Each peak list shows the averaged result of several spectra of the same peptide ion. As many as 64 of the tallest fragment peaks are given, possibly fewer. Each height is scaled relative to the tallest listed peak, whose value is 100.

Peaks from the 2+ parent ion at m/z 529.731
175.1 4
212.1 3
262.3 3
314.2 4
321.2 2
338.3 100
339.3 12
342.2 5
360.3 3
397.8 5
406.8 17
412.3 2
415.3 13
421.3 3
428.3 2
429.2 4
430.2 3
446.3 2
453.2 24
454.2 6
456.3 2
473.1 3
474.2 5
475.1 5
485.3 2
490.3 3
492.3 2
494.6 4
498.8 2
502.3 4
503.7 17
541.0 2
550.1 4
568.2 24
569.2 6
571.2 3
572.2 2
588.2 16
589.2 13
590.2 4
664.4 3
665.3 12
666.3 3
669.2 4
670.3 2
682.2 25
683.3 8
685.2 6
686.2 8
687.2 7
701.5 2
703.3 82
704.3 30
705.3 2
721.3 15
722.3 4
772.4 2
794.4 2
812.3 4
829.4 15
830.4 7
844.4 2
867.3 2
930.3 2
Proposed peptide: QTFNDDYR
Reliability: 0.99
Other possibilities: none
PTMs: none; Theoretical neutral mass: 1057.4465 Da
What each peak is:
175.1 4 y1+
212.1 3 b2-H2O+
262.3 3 ?
314.2 4 ?
321.2 2 y2-NH3+
338.3 100 y2+
339.3 12 ?
342.2 5 ?
360.3 3 b3-NH3+
397.8 5 ?
406.8 17 ?
412.3 2 ?
415.3 13 y6++
421.3 3 ?
428.3 2 ?
429.2 4 ?
430.2 3 ?
446.3 2 ?
453.2 24 y3+
454.2 6 y3+ iso1
456.3 2 ?
473.1 3 ?
474.2 5 b4-NH3+
475.1 5 ?
485.3 2 ?
490.3 3 ?
492.3 2 ?
494.6 4 ?
498.8 2 ?
502.3 4 ?
503.7 17 ?
541.0 2 ?
550.1 4 ?
568.2 24 y4+
569.2 6 y4+ iso1
571.2 3 ?
572.2 2 ?
588.2 16 b5-H2O+
589.2 13 ?
590.2 4 ?
664.4 3 ?
665.3 12 y5-NH3+
666.3 3 y5-NH3+ iso1
669.2 4 ?
670.3 2 ?
682.2 25 y5+
683.3 8 y5+ iso1
685.2 6 ?
686.2 8 ?
687.2 7 ?
701.5 2 ?
703.3 82 b6-H2O+
704.3 30 b6-H2O+ iso1
705.3 2 ?
721.3 15 b6+
722.3 4 b6+ iso1
772.4 2 ?
794.4 2 ?
812.3 4 y6-NH3+
829.4 15 y6+
830.4 7 y6+ iso1
844.4 2 ?
867.3 2 b7-NH3+
930.3 2 ?

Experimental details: The sample was prepared from Escherichia coli. Fragmentation technique: CID. Low-resolution MS/MS; allow 0.5 m/z on fragment masses.